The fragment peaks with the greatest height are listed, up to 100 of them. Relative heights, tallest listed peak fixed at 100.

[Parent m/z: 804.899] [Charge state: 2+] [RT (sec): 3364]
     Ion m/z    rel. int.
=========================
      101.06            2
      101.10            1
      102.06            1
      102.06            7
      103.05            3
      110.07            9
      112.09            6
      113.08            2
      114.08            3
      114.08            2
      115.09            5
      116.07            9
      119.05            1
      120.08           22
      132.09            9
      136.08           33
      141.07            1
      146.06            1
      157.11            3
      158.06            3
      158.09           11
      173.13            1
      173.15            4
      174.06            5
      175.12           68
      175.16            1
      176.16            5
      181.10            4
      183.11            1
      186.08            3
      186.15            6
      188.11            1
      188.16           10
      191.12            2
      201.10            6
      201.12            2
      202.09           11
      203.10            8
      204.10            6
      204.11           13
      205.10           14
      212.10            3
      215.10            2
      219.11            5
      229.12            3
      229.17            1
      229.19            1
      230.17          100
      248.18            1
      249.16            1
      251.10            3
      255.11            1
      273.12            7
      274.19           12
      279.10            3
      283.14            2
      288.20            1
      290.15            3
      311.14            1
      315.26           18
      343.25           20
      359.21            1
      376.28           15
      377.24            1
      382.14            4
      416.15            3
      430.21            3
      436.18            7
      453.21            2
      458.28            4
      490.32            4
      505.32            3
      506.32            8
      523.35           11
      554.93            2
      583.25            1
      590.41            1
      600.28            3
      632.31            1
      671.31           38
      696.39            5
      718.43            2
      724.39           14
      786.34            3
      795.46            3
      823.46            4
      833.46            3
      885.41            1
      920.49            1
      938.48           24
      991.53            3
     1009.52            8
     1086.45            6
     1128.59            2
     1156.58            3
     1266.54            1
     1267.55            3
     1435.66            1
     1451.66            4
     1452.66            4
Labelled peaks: y1 at 175.12; y2 at 290.15; y3 at 453.21; y4 at 600.28; y5 at 671.31; y6 at 786.34; y7 at 885.41; y9 at 1266.54; b1 at 343.25; b2 at 506.32; b3 at 724.39; b4 at 823.46; b5 at 938.48; b6 at 1009.52; b7 at 1156.58; y1-H2O at 157.11; y1-NH3 at 158.09; y2-NH3 at 273.12; y3-NH3 at 436.18; y4-NH3 at 583.25; y8-NH3 at 1086.45; a1 at 315.26; a3 at 696.39; a4 at 795.46; a7 at 1128.59; internal AF-CO at 191.12; internal VD at 215.10; internal AF at 219.11; internal YD-CO at 251.10; internal YD at 279.10; internal FY-CO at 283.14; internal FY at 311.14; internal YW[Dioxidation] at 382.14; immonium R-NH3 at 112.09; immonium F at 120.08; immonium Y at 136.08; whole tag at 230.17
Sequence: [TMT6plex]-LYW[Dioxidation]VDAFYDR
Conf.: 90%
Modifications: a TMT 6/10/11-plex tag on the N-terminus and dioxidation on W3
Chemical formula: C74[13C]4H106N15[15N]O21
Cleavages seen: 9 of 9
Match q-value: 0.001
Taxon: Mus musculus
Neutral mass: 1607.783 Da
Order taken from the database: none

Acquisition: The sample is from Mus musculus. Sample details: strain: C57BL/6 background; material: tibialis anterior muscle; health: mixed: healthy and Duchenne muscular dystrophy models; time: 16 weeks of age; multiplexed genotypes: wild type, mdx, mdx52 (3 mice each); fraction: IEF fraction 29. The peptides result from digestion with trypsin. The spectra come from Q Exactive, and fragmentation was by HCD.